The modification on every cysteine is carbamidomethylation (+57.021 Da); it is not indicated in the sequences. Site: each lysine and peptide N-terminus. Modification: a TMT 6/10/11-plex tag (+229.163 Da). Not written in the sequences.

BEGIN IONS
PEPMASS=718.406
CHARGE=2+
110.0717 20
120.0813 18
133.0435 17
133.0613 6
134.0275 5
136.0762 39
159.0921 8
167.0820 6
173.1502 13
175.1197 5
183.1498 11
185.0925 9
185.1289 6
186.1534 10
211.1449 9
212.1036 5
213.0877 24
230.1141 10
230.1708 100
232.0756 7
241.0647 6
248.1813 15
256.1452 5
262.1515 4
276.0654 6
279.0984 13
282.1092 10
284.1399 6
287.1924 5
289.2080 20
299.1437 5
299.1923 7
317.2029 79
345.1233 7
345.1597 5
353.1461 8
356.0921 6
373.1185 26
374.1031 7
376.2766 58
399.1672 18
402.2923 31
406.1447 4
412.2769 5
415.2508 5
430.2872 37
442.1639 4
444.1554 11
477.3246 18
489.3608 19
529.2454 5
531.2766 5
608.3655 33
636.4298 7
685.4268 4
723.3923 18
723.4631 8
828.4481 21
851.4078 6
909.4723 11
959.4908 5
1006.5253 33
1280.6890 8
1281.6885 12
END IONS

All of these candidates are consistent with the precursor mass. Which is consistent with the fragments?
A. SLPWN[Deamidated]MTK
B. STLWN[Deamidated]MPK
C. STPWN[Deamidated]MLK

Answer A: SLPWN[Deamidated]MTK. Matched b and y fragment ions: 10 for A, 2 for B and 3 for C.

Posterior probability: 99%
What each peak is: W immonium 159.0921 | tag ion 230.1708 | a1 289.2080 | b1 317.2029 | y1 376.2766 | int PWN[Deamidated] 399.1672 | a2 402.2923 | b2-H2O 412.2769 | b2 430.2872 | y2 477.3246 | y3 608.3655 | y4 723.3923 | b5 828.4481 | y5 909.4723 | b6 959.4908 | y6 1006.5253